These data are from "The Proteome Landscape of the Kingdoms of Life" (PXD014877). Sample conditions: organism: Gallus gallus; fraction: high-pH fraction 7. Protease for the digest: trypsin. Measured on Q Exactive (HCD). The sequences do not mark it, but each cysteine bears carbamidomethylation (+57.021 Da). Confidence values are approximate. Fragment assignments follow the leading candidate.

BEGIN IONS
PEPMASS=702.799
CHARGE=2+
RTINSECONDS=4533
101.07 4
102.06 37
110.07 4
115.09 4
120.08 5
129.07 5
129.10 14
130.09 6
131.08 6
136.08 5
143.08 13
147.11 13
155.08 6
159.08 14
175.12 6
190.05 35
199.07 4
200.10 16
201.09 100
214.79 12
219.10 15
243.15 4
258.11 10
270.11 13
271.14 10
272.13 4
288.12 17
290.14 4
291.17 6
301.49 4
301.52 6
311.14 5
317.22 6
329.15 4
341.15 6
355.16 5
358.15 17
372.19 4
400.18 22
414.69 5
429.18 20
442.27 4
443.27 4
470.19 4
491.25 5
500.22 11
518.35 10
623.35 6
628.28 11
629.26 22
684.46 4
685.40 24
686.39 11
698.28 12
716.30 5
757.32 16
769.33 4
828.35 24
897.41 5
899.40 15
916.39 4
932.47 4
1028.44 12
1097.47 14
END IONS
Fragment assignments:
E immonium	102.06
a2	115.09
b2	143.08
b3	200.10
y2-H2O	201.09
y2	219.10
a4	243.15
internal-GAE	258.11
internal-AES-H2O	270.11
b4	271.14
y3-H2O	272.13
internal-AES	288.12
y3	290.14
internal-AGAE	329.15
internal-GAEP	355.16
internal-EPM	358.15
a5	372.19
b5	400.18
internal-AEPM	429.18
internal-PMEAA	500.22
b7	628.28
internal-PMEAAE	629.26
b8	757.32
b10	899.40
b11	1028.44
b12-H2O	1097.47
Candidate: AAGAEPMEAAESAEA, very high
Modified residues: none; Molecular formula: C56H89N15O25S; Calculated mass: 1403.5875 Da; Intensity explained: 58%; Bonds covered: 10 of 14; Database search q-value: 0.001; Protein match: RNA-binding protein PNO1 (PNO1, Q5F414); Precursor neutral mass: 1403.583 Da; Specificity: one end was not made by the enzyme